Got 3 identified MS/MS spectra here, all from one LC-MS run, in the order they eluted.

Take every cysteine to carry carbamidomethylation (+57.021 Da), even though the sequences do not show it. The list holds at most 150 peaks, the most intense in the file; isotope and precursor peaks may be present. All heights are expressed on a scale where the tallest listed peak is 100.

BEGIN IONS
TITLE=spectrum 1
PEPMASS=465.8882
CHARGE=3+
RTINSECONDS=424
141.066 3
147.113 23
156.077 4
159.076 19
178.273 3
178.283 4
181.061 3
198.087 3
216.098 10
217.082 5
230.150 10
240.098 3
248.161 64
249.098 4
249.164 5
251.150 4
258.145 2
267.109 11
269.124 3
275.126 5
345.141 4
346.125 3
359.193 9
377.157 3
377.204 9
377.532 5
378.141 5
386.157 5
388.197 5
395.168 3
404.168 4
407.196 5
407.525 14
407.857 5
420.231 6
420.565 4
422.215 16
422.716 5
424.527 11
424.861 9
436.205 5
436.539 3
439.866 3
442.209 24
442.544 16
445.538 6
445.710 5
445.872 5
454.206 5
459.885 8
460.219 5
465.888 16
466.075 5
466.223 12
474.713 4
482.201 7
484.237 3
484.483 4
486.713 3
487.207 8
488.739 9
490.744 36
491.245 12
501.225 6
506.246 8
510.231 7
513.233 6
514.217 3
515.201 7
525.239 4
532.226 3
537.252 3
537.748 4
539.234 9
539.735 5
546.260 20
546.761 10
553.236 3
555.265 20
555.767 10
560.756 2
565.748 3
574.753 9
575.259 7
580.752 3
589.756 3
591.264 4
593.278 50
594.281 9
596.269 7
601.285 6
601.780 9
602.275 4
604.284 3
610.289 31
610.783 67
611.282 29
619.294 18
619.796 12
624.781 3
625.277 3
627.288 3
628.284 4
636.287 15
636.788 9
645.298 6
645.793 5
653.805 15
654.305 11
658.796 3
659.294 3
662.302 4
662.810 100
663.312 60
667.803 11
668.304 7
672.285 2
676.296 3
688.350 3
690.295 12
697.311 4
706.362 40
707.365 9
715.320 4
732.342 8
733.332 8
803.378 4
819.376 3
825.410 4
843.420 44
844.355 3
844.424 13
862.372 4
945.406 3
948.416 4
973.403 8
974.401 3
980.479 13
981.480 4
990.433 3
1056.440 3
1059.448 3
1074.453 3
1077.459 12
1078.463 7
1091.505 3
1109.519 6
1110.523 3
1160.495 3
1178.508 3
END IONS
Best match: ASQEHHLSEETK (0.99)
Annotated peaks: 147.113 (y1); 248.161 (y2); 377.204 (y3); 506.246 (y4); 593.278 (y5); 706.362 (y6); 843.420 (y7); 422.215 (y7 2+); 980.479 (y8); 490.744 (y8 2+); 1109.519 (y9); 555.265 (y9 2+); 619.294 (y10 2+); 662.810 (y11 2+); 442.209 (y11 3+); 159.076 (b2); 553.236 (b5); 690.295 (b6); 803.378 (b7); 445.710 (b8 2+); 510.231 (b9 2+); 574.753 (b10 2+); 625.277 (b11 2+); 230.150 (y2-H2O); 359.193 (y3-H2O); 688.350 (y6-H2O); 825.410 (y7-H2O); 1091.505 (y9-H2O); 546.260 (y9-H2O 2+); 610.289 (y10-H2O 2+); 610.783 (y10-NH3 2+); 653.805 (y11-H2O 2+); 141.066 (b2-H2O); 269.124 (b3-H2O); 672.285 (b6-H2O); 501.225 (b9-H2O 2+); 565.748 (b10-H2O 2+); 525.239 (a5); 662.302 (a6); 459.885 (p-H2O 3+); 465.888 (p 3+); 198.087 (internal SQ-H2O); 216.098 (internal SQ); 217.082 (internal SE); 249.098 (internal EH-H2O); 251.150 (internal HL); 267.109 (internal EH); 275.126 (internal HH); 345.141 (internal SQE); 346.125 (internal SEE); 377.157 (internal QEH-H2O); 386.157 (internal EHH-H2O); 395.168 (internal QEH); 404.168 (internal EHH); 482.201 (internal SQEH); 532.226 (internal QEHH); 249.164 (y2 13C); 422.716 (y7 2+ 13C); 442.544 (y11 3+ 13C); 460.219 (p-H2O 3+ 13C); 466.223 (p 3+ 13C); 491.245 (y8 2+ 13C); 546.761 (y9-H2O 2+ 13C); 555.767 (y9 2+ 13C); 575.259 (b10 2+ 13C); 594.281 (y5 13C); 611.282 (y10-NH3 2+ 13C); 619.796 (y10 2+ 13C); 654.305 (y11-H2O 2+ 13C); 663.312 (y11 2+ 13C); 707.365 (y6 13C); 844.424 (y7 13C); 981.480 (y8 13C); 1110.523 (y9 13C)

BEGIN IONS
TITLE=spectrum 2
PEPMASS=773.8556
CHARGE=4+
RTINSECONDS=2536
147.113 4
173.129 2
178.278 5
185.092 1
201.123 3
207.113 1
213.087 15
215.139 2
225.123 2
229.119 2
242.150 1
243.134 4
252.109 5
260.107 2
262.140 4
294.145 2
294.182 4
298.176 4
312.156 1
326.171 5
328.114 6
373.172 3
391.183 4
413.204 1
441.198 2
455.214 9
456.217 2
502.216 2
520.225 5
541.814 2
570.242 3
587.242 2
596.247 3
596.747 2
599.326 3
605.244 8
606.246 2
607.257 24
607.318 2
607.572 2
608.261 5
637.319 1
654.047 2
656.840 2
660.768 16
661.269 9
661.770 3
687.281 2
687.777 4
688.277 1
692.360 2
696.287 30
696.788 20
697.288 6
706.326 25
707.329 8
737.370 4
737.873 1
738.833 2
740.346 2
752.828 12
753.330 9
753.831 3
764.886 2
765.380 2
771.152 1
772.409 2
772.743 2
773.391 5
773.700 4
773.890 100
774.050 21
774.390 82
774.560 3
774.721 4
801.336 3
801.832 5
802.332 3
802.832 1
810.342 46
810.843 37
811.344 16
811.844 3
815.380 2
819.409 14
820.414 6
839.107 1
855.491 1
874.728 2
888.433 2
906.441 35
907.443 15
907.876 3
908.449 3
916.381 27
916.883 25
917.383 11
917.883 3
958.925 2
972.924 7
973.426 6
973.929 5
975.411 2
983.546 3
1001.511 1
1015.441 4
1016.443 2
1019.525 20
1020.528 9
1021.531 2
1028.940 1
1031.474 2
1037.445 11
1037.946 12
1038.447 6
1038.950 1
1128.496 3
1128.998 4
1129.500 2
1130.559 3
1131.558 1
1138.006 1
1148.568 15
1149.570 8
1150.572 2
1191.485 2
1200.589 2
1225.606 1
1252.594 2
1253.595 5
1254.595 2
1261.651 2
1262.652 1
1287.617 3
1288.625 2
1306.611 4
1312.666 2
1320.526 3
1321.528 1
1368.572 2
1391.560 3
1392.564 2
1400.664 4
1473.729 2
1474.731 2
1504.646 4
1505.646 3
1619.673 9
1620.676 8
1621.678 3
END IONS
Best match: NHSEHPLCSEEALDPDIELSLVSEEDK (0.99)
Annotated peaks: 147.113 (y1); 262.140 (y2); 391.183 (y3); 520.225 (y4); 607.257 (y5); 706.326 (y6); 819.409 (y7); 906.441 (y8); 1019.525 (y9); 1148.568 (y10); 1261.651 (y11); 1473.729 (y13); 737.370 (y13 2+); 252.109 (b2); 605.244 (b5); 815.380 (b7); 975.411 (b8); 1191.485 (b10); 596.247 (b10 2+); 1320.526 (b11); 660.768 (b11 2+); 1391.560 (b12); 696.287 (b12 2+); 1504.646 (b13); 752.828 (b13 2+); 502.216 (b13 3+); 1619.673 (b14); 810.342 (b14 2+); 916.381 (b16 2+); 972.924 (b17 2+); 1037.445 (b18 2+); 373.172 (y3-H2O); 888.433 (y8-H2O); 1001.511 (y9-H2O); 1130.559 (y10-H2O); 687.281 (b12-H2O 2+); 687.777 (b12-NH3 2+); 801.336 (b14-H2O 2+); 801.832 (b14-NH3 2+); 907.876 (b16-NH3 2+); 1028.940 (b18-NH3 2+); 1128.496 (b20-H2O 2+); 1031.474 (p 3+); 173.129 (internal LS-CO); 185.092 (internal DP-CO); 201.123 (internal LS); 213.087 (internal DP); 215.139 (internal IE-CO); 225.123 (internal IE-H2O); 229.119 (internal LD); 243.134 (internal IE); 326.171 (internal LDP); 328.114 (internal DPD); 441.198 (internal LDPD); 455.214 (internal PDIE); 456.217 (internal PDIE 13C); 596.747 (b10 2+ 13C); 606.246 (b5 13C); 608.261 (y5 13C); 661.269 (b11 2+ 13C); 661.770 (b11 2+ 13C2); 688.277 (b12-NH3 2+ 13C); 696.788 (b12 2+ 13C); 697.288 (b12 2+ 13C2); 707.329 (y6 13C); 737.873 (y13 2+ 13C); 753.330 (b13 2+ 13C); 753.831 (b13 2+ 13C2); 802.332 (b14-NH3 2+ 13C); 802.832 (b14-NH3 2+ 13C2); 810.843 (b14 2+ 13C); 811.344 (b14 2+ 13C2); 811.844 (b14 2+ 13C3); 820.414 (y7 13C); 907.443 (y8 13C); 908.449 (y8 13C2); 916.883 (b16 2+ 13C); 917.383 (b16 2+ 13C2); 917.883 (b16 2+ 13C3); 973.426 (b17 2+ 13C); 973.929 (b17 2+ 13C2); 1020.528 (y9 13C); 1021.531 (y9 13C2); 1037.946 (b18 2+ 13C); 1038.447 (b18 2+ 13C2); 1038.950 (b18 2+ 13C3); 1128.998 (b20-H2O 2+ 13C); 1129.500 (b20-H2O 2+ 13C2); 1131.558 (y10-H2O 13C); 1149.570 (y10 13C); 1150.572 (y10 13C2); 1262.652 (y11 13C); 1321.528 (b11 13C); 1392.564 (b12 13C); 1474.731 (y13 13C); 1505.646 (b13 13C); 1620.676 (b14 13C); 1621.678 (b14 13C2)

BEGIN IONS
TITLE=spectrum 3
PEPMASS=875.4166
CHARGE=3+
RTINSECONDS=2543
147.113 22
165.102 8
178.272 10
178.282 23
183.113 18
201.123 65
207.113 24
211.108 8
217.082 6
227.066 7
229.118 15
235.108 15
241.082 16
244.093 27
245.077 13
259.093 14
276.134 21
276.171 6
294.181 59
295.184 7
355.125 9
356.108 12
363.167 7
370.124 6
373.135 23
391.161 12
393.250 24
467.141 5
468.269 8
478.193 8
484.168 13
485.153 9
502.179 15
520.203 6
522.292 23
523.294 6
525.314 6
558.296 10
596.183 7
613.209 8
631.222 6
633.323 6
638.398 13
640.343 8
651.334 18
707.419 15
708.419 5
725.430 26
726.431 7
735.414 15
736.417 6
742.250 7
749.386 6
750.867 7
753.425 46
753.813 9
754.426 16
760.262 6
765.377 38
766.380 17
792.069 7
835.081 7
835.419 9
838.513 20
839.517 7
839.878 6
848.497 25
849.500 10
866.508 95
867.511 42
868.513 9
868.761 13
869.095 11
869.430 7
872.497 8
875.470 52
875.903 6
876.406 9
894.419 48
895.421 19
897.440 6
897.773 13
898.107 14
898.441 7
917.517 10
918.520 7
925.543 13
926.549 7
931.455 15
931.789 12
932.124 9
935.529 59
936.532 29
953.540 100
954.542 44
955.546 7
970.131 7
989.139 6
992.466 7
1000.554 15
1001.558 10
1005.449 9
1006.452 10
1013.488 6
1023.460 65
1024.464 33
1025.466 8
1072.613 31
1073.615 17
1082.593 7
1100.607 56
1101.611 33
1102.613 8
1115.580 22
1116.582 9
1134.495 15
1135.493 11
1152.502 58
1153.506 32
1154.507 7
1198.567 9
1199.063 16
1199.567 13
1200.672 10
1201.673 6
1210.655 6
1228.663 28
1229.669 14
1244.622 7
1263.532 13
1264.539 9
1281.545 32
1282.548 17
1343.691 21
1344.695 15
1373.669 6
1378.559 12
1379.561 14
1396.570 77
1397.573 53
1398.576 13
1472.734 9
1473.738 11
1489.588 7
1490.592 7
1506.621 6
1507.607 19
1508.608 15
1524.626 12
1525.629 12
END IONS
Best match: EVPRASLLSFQDEEEENEEVFK (0.99)
Annotated peaks: 147.113 (y1); 294.181 (y2); 393.250 (y3); 522.292 (y4); 651.334 (y5); 765.377 (y6); 894.419 (y7); 1023.460 (y8); 1152.502 (y9); 1281.545 (y10); 1396.570 (y11); 1524.626 (y12); 1198.567 (y20 2+); 229.118 (b2); 640.343 (b6); 753.425 (b7); 866.508 (b8); 953.540 (b9); 1100.607 (b10); 1228.663 (b11); 1343.691 (b12); 1472.734 (b13); 276.171 (y2-H2O); 633.323 (y5-H2O); 1005.449 (y8-H2O); 1134.495 (y9-H2O); 1263.532 (y10-H2O); 1378.559 (y11-H2O); 1506.621 (y12-H2O); 1507.607 (y12-NH3); 753.813 (y12-H2O 2+); 211.108 (b2-H2O); 735.414 (b7-H2O); 848.497 (b8-H2O); 935.529 (b9-H2O); 468.269 (b9-H2O 2+); 1082.593 (b10-H2O); 1210.655 (b11-H2O); 201.123 (a2); 725.430 (a7); 838.513 (a8); 925.543 (a9); 1072.613 (a10); 1200.672 (a11); 207.113 (internal SF-CO); 217.082 (internal DE-CO); 227.066 (internal DE-H2O); 235.108 (internal SF); 241.082 (internal EE-H2O); 244.093 (internal QD); 245.077 (internal DE); 259.093 (internal EE); 276.134 (internal FQ); 355.125 (internal QDE-H2O); 363.167 (internal SFQ); 373.135 (internal QDE); 391.161 (internal FQD); 478.193 (internal SFQD); 502.179 (internal QDEE); 520.203 (internal FQDE); 525.314 (internal PRASL); 638.398 (internal PRASLL); 295.184 (y2 13C); 523.294 (y4 13C); 726.431 (a7 13C); 736.417 (b7-H2O 13C); 754.426 (b7 13C); 766.380 (y6 13C); 839.517 (a8 13C); 849.500 (b8-H2O 13C); 867.511 (b8 13C); 868.513 (b8 13C2); 895.421 (y7 13C); 926.549 (a9 13C); 936.532 (b9-H2O 13C); 954.542 (b9 13C); 955.546 (b9 13C2); 1006.452 (y8-H2O 13C); 1024.464 (y8 13C); 1025.466 (y8 13C2); 1073.615 (a10 13C); 1101.611 (b10 13C); 1102.613 (b10 13C2); 1135.493 (y9-H2O 13C); 1153.506 (y9 13C); 1154.507 (y9 13C2); 1199.063 (y20 2+ 13C); 1199.567 (y20 2+ 13C2); 1201.673 (a11 13C); 1229.669 (b11 13C); 1264.539 (y10-H2O 13C); 1282.548 (y10 13C); 1344.695 (b12 13C); 1379.561 (y11-H2O 13C); 1397.573 (y11 13C); 1398.576 (y11 13C2); 1473.738 (b13 13C); 1508.608 (y12-NH3 13C); 1525.629 (y12 13C)

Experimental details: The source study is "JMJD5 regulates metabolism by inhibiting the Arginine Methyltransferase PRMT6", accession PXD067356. Species listed for the study: Homo sapiens and Mus musculus. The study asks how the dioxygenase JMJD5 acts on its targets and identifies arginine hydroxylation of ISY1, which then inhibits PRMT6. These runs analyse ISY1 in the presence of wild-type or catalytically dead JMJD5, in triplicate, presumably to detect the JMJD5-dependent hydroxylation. Recorded for this sample: genotype: JMJD5 wild type. Protein cleavage by trypsin. The peptide ions were fragmented by HCD; the mass spectrometer was Orbitrap Fusion Lumos.